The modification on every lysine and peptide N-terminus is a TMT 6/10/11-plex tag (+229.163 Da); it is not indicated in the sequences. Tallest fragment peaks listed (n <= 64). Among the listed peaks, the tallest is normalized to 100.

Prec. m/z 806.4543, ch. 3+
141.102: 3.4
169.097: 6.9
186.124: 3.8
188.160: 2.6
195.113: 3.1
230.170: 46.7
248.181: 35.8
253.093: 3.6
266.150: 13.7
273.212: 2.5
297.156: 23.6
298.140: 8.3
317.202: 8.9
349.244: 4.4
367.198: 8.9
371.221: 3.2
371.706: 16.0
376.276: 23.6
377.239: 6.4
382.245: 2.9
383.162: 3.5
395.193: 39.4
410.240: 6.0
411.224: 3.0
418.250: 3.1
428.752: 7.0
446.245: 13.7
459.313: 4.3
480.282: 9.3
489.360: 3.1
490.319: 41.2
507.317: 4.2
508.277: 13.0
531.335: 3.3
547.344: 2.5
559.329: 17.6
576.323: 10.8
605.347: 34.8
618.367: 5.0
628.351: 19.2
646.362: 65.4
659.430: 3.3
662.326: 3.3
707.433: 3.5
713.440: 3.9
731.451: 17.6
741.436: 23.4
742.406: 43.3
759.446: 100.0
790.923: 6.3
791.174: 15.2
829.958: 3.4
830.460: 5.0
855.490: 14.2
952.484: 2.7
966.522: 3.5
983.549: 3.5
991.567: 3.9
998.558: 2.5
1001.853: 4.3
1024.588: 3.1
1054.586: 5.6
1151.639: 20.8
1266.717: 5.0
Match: SELSLPPAELPAQIHDNK
Probability correct: 99%
Competing matches: n/a
Modifications: only the fixed ones
Formula: C102[13C]8H179N25[15N]2O33
Precursor error: +1.8 ppm
Cleavages seen: 14 of 17
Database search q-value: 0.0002
Observed mass: 2416.341 Da
Stretches of unproven order: P6-A8, E9-L10
Matched peaks:
141.102: 3.4 "internal PA-CO"
169.097: 6.9 "internal PA"
186.124: 3.8 "?"
188.160: 2.6 "?"
195.113: 3.1 "internal PP"
230.170: 46.7 "cleaved tag"
248.181: 35.8 "?"
253.093: 3.6 "internal HD"
266.150: 13.7 "internal PPA"
273.212: 2.5 "?"
297.156: 23.6 "internal PAQ"
298.140: 8.3 "internal PAE"
317.202: 8.9 "b1"
349.244: 4.4 "?"
367.198: 8.9 "?"
371.221: 3.2 "?"
371.706: 16.0 "y4++"
376.276: 23.6 "y1"
377.239: 6.4 "?"
382.245: 2.9 "?"
383.162: 3.5 "?"
395.193: 39.4 "internal PPAE"
410.240: 6.0 "internal LPAQ"
411.224: 3.0 "internal PAEL"
418.250: 3.1 "a2"
428.752: 7.0 "?"
446.245: 13.7 "b2"
459.313: 4.3 "?"
480.282: 9.3 "?"
489.360: 3.1 "?"
490.319: 41.2 "y2"
507.317: 4.2 "?"
508.277: 13.0 "internal PPAEL"
531.335: 3.3 "a3"
547.344: 2.5 "?"
559.329: 17.6 "b3"
576.323: 10.8 "y8++"
605.347: 34.8 "y3"
618.367: 5.0 "a4"
628.351: 19.2 "b4-H2O"
646.362: 65.4 "b4"
659.430: 3.3 "?"
662.326: 3.3 "internal PAQIHD"
707.433: 3.5 "?"
713.440: 3.9 "?"
731.451: 17.6 "a5"
741.436: 23.4 "b5-H2O"
742.406: 43.3 "y4"
759.446: 100.0 "b5"
790.923: 6.3 "?"
791.174: 15.2 "?"
829.958: 3.4 "y13++"
830.460: 5.0 "y13++ isotope"
855.490: 14.2 "y5"
952.484: 2.7 "?"
966.522: 3.5 "y6-NH3"
983.549: 3.5 "y6"
991.567: 3.9 "?"
998.558: 2.5 "?"
1001.853: 4.3 "?"
1024.588: 3.1 "b8"
1054.586: 5.6 "y7"
1151.639: 20.8 "y8"
1266.717: 5.0 "b10"

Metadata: The biological source of the sample is Drosophila melanogaster. Recorded for this sample: run type: fraction series; strain: w1118; material: thorax (skeletal muscle), male; mixed conditions: age 1 week and 8 weeks; fraction: 14. Digestion: trypsin. Note that the data were acquired on Orbitrap Fusion with HCD fragmentation.